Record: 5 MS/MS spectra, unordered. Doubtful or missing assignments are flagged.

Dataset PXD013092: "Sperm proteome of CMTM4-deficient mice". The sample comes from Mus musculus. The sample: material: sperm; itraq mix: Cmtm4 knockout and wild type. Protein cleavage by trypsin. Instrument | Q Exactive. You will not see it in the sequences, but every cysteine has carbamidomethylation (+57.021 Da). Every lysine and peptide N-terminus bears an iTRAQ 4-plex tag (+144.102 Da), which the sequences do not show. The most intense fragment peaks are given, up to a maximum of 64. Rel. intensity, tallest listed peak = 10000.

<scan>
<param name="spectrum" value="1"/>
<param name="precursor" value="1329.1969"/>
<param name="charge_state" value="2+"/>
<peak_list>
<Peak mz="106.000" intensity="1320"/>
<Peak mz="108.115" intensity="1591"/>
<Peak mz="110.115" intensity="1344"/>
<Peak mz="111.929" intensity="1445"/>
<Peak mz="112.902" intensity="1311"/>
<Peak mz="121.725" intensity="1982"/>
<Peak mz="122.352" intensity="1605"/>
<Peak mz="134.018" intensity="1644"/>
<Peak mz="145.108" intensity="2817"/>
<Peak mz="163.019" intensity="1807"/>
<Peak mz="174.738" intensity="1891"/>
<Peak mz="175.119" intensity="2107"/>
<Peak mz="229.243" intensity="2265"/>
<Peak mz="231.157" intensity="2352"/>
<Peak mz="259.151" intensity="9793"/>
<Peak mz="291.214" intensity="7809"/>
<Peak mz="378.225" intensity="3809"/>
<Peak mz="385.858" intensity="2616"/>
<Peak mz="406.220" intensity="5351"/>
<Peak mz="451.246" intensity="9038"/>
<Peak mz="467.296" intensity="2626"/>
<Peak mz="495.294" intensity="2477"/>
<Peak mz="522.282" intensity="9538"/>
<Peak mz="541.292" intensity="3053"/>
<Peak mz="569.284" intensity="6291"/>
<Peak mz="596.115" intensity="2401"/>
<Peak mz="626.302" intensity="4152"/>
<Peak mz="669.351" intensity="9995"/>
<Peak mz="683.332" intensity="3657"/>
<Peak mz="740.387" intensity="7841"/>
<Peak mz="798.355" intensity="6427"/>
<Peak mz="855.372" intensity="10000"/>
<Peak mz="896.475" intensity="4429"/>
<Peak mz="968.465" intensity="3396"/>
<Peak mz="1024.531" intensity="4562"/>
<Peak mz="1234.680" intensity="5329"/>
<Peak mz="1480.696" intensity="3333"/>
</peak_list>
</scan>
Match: NFYGGN[Deamidated]GIVGAQVPLGAGVAFACK as its M+1 isotope
P(correct): 0.90
Other contenders: none found
Chemical formula: C115[13C]6H186N30[15N]2O33S
Order not fixed by the main ion series: V9-V13, P14-L15, G16-A17, G18-V19
Assignments: [(145.108, "whole tag"), (231.157, "a1"), (259.151, "b1"), (291.214, "y1"), (378.225, "a2"), (406.220, "b2"), (451.246, "y2"), (495.294, "int(PLGAGV)"), (522.282, "y3"), (541.292, "a3"), (569.284, "b3"), (626.302, "b4"), (669.351, "y4"), (683.332, "b5"), (740.387, "y5"), (798.355, "b6"), (855.372, "b7"), (896.475, "y7"), (968.465, "b8"), (1024.531, "y9"), (1234.680, "y11")]

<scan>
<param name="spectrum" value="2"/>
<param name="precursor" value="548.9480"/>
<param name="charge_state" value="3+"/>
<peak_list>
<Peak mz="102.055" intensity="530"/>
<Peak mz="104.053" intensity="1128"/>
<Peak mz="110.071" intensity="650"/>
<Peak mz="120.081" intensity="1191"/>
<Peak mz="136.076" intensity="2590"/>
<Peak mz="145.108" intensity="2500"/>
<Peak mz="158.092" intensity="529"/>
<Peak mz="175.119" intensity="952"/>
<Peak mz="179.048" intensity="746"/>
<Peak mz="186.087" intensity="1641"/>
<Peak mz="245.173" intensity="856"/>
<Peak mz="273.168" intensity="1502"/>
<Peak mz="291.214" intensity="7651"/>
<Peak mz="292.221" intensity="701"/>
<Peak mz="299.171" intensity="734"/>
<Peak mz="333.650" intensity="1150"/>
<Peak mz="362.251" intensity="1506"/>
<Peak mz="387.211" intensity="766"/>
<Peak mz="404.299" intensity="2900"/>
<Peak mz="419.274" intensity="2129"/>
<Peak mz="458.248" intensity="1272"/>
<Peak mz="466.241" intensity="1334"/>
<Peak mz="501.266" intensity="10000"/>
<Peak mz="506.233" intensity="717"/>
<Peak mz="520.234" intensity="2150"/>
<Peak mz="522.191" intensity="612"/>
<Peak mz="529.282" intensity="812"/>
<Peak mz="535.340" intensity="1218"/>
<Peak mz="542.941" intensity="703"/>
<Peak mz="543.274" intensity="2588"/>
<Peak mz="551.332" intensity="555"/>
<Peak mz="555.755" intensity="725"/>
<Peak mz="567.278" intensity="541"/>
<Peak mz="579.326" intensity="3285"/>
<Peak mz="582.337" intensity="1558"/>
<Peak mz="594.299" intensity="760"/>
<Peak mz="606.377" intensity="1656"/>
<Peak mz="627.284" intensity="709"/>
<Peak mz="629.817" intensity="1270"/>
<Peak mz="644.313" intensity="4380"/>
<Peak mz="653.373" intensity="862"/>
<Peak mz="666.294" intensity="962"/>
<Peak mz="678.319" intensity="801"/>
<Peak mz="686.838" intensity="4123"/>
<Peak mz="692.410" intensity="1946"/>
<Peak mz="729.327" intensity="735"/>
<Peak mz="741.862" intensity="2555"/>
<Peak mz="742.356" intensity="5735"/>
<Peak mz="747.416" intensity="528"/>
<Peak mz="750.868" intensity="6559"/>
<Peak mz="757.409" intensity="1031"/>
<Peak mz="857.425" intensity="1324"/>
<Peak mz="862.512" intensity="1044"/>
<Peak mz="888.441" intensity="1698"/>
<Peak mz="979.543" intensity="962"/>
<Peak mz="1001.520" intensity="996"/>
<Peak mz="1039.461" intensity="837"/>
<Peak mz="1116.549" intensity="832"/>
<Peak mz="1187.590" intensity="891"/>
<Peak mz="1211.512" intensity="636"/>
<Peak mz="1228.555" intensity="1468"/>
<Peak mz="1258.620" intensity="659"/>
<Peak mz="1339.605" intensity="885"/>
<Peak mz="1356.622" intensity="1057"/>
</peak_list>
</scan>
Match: QNAADIMEAMLK with a sodium ion in place of a proton (+21.982 Da); the site is not settled
P(correct): 0.90
Other contenders: none found
Assignments: [(104.053, "imm(M)"), (145.108, "whole tag"), (158.092, "int(NA-CO)"), (186.087, "int(NA)"), (245.173, "a1"), (273.168, "b1"), (291.214, "y1"), (387.211, "b2"), (404.299, "y2"), (458.248, "b3"), (501.266, "y7++"), (529.282, "b4"), (535.340, "y3"), (542.941, "precursor-H2O+++"), (543.274, "precursor-NH3+++"), (594.299, "y9++"), (606.377, "y4"), (627.284, "b5-NH3"), (629.817, "y10++"), (644.313, "b5"), (678.319, "y11-NH3++"), (686.838, "y11++"), (888.441, "b7"), (1001.520, "y7"), (1039.461, "b8"), (1116.549, "y8"), (1187.590, "y9"), (1258.620, "y10")]

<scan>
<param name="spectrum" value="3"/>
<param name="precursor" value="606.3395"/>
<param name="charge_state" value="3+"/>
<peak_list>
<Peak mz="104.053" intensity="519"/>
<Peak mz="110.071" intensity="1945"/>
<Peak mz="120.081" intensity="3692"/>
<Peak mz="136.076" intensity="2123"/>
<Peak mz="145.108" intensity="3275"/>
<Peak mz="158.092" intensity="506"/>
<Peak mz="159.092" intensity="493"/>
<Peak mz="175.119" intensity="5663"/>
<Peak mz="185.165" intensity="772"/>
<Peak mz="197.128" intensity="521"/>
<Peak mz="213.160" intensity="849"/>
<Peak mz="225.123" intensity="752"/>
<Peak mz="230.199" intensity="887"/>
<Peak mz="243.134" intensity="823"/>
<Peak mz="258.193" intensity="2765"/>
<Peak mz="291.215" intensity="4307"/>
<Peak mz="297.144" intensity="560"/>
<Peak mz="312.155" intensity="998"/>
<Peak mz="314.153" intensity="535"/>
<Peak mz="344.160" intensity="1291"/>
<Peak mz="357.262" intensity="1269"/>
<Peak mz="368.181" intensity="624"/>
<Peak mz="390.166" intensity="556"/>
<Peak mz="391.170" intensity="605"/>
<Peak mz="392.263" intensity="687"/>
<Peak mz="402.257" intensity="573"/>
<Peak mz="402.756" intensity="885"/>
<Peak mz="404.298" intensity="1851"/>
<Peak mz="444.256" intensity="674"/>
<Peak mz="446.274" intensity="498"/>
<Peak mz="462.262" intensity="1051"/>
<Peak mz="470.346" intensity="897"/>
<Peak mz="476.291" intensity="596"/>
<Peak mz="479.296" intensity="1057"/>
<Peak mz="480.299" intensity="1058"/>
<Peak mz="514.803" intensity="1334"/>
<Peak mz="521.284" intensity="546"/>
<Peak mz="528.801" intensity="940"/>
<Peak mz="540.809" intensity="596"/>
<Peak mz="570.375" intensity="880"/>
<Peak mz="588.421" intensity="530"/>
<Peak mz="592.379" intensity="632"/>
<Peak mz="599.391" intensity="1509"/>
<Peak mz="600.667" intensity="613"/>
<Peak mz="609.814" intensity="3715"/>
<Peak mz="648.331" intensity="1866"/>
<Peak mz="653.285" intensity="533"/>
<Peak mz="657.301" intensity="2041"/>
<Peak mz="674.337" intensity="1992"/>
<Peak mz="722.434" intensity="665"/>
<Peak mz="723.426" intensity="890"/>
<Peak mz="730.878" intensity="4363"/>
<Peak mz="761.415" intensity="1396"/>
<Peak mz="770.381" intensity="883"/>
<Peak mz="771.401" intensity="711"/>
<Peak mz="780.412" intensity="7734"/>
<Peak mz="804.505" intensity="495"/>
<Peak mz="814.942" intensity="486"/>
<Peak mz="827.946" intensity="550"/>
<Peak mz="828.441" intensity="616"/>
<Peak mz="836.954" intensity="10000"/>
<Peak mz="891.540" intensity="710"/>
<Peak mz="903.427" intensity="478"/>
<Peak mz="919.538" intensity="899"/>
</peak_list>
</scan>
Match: no reliable match

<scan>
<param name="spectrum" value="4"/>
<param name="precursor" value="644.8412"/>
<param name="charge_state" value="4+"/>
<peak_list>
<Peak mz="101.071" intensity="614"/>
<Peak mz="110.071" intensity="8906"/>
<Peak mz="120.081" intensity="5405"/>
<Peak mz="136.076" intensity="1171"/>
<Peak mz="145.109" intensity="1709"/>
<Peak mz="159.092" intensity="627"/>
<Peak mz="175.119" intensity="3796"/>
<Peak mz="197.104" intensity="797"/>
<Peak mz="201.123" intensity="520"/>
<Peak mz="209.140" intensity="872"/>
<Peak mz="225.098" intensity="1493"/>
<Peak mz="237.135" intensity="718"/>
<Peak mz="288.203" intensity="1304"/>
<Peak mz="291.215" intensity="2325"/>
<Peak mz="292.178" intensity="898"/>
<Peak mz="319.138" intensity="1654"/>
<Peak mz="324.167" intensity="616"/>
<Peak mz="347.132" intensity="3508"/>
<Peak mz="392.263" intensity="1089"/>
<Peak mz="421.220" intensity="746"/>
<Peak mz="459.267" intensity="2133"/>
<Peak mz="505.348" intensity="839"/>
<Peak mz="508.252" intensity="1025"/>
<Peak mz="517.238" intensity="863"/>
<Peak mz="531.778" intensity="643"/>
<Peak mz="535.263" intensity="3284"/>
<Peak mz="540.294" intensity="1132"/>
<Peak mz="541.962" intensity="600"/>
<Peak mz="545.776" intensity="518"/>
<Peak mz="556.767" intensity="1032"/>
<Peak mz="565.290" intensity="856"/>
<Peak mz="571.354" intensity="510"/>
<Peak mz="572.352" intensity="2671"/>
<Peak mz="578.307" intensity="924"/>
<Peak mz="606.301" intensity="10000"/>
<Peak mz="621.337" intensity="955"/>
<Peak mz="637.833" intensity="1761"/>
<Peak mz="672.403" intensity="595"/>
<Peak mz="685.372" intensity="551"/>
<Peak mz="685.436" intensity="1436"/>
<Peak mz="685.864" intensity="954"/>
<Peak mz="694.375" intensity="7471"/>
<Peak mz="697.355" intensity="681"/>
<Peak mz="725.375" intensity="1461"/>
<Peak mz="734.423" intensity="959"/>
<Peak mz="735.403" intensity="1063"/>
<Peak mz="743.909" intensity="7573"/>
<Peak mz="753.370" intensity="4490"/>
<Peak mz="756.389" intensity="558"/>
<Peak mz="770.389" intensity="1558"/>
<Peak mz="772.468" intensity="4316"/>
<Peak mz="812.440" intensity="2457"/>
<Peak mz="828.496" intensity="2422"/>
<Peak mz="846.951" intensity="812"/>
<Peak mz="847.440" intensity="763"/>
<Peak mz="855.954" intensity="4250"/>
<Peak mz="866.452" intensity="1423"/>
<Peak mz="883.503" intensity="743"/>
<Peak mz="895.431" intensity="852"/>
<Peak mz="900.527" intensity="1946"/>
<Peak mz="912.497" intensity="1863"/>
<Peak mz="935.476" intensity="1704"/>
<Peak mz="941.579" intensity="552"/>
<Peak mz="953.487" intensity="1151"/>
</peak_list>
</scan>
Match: no peptide assigned

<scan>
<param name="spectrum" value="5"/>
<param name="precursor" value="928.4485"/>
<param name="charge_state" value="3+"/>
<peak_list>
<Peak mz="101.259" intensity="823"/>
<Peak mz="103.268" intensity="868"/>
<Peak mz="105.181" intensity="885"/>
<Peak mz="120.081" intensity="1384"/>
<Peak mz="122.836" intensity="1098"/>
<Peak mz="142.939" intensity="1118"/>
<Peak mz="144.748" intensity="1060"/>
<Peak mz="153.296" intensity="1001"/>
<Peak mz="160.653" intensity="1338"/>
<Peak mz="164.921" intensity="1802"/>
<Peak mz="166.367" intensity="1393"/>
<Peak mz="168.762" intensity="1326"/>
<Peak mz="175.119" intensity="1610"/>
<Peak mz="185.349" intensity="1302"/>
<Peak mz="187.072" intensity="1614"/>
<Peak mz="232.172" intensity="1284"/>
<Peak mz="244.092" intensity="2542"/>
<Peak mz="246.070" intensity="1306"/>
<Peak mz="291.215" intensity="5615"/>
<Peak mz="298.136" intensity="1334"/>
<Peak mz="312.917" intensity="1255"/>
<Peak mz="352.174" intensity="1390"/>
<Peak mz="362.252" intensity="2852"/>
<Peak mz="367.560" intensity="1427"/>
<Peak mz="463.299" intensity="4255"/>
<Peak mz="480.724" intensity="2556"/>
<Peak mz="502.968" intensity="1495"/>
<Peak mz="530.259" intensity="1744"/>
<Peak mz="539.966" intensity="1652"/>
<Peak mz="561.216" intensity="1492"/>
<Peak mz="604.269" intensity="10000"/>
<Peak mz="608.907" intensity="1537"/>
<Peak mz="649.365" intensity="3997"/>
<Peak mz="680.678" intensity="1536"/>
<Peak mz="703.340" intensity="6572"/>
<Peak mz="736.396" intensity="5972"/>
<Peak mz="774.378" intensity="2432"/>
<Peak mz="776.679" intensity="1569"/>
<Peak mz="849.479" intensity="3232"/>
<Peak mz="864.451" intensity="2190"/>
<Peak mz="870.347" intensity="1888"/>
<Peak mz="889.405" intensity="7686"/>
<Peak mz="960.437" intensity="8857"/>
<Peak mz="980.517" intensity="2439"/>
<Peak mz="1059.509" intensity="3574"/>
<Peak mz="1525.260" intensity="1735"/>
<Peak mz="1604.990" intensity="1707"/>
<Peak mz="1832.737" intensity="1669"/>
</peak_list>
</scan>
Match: AEGSDVAN[Deamidated]AVLDGADCIMLSGETAK
P(correct): 0.99
Other contenders: none found
Chemical formula: C109[13C]6H191N29[15N]2O44S2
Precursor error: -0.3 ppm
Order not fixed by the main ion series: A1-D5, L11-I17, G21-E22
Assignments: [(187.072, "int(EG)"), (244.092, "int(DGA)"), (291.215, "y1"), (362.252, "y2"), (463.299, "y3"), (604.269, "b5"), (649.365, "y5"), (703.340, "b6"), (736.396, "y6"), (774.378, "b7"), (849.479, "y7"), (889.405, "b8"), (960.437, "b9"), (980.517, "y8"), (1059.509, "b10")]